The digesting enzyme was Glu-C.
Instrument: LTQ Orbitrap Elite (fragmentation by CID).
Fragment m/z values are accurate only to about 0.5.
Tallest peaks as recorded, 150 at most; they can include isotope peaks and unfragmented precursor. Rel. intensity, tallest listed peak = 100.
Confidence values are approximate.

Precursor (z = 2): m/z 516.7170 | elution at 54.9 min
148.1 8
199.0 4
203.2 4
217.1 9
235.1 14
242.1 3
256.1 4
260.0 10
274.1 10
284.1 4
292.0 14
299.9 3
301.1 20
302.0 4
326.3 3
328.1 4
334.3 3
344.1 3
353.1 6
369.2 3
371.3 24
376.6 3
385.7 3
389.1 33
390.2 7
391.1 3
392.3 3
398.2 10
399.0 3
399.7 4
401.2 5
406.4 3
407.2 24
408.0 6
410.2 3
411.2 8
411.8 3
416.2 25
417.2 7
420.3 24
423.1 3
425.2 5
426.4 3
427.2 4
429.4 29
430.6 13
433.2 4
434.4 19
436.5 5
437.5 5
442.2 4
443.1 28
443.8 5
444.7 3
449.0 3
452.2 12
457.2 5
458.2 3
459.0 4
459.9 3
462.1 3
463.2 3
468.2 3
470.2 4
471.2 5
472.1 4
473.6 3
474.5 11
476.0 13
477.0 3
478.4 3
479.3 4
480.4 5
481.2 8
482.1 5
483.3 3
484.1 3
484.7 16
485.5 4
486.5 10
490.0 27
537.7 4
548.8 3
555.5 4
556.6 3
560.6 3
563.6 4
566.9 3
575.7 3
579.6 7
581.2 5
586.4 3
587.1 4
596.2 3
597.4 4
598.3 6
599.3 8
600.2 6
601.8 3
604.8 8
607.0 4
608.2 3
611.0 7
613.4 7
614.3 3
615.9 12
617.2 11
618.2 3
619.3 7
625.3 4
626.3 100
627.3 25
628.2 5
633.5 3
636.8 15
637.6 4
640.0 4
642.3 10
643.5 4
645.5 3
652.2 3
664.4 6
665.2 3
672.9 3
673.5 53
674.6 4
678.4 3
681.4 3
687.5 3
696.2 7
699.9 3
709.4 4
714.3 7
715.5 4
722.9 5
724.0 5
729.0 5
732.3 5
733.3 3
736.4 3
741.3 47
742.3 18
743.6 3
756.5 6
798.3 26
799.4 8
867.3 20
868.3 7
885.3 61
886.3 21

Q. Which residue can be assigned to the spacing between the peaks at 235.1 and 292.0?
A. gap=56.9; residue=glycine (G); residue mass=57.0

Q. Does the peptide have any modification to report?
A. No, none.

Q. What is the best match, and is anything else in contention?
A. YHDPIDGSE
Assignment confidence: 0.99

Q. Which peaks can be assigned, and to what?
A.
148.1 → y1 +E
235.1 → y2 +S
292.0 → y3 +G
407.2 → y4 +D
617.2 → y6 +PI
732.3 → y7 +D
301.1 → b2 +YH
416.2 → b3 +D
626.3 → b5 +PI
741.3 → b6 +D
371.3 → b6(2+)
798.3 → b7 +G
885.3 → b8 +S
443.1 → b8(2+)
217.1 → y2-H2O
274.1 → y3-H2O
389.1 → y4-H2O
599.3 → y6-H2O
714.3 → y7-H2O
867.3 → b8-H2O
390.2 → y4-H2O isotope
408.0 → y4 isotope
417.2 → b3 isotope
618.2 → y6 isotope
627.3 → b5 isotope
733.3 → y7 isotope
742.3 → b6 isotope
799.4 → b7 isotope
868.3 → b8-H2O isotope
886.3 → b8 isotope

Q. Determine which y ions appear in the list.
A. y1, y2, y3, y4, y6 and y7.

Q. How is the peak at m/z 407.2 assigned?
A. m/z 407.2: y4, the last 4 residues (DGSE), charge 1+.

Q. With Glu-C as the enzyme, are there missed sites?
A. No missed sites.

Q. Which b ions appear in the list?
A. b2, b3, b5, b6, b7 and b8.